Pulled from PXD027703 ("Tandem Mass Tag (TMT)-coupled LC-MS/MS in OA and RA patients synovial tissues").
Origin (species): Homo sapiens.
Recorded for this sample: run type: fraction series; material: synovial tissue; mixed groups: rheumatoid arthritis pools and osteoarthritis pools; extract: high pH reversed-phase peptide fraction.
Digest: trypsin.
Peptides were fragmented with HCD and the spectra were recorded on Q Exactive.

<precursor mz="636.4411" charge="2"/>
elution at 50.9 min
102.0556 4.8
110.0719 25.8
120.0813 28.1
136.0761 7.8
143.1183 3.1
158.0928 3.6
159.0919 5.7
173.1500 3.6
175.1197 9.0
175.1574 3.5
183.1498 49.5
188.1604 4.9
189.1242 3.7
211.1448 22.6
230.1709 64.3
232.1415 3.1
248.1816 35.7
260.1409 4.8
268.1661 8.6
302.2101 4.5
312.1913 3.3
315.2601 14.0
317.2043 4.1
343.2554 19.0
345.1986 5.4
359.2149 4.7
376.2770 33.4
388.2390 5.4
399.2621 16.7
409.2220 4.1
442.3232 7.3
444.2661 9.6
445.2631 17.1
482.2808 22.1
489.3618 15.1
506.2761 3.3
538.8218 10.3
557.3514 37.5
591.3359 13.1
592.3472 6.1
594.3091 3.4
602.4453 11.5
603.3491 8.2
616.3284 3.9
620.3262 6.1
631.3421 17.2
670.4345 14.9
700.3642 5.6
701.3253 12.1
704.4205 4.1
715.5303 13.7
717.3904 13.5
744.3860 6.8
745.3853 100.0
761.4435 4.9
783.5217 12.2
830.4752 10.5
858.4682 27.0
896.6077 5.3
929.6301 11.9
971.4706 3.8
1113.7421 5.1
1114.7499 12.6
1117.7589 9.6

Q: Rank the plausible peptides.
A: (tmt)-IVDILLK(tmt) (99%)

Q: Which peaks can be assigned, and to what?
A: y1 376.2770, y2 489.3618, y3 602.4453, y4 715.5303, y6 929.6301, b1 343.2554, b2 442.3232, b3 557.3514, b4 670.4345, b5 783.5217, b6 896.6077, a1 315.2601, whole tag 230.1709

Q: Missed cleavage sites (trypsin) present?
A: Zero.

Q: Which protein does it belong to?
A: Vacuolar protein sorting-associated protein 8 homolog (VPS8, Q8N3P4), residues 812 to 818.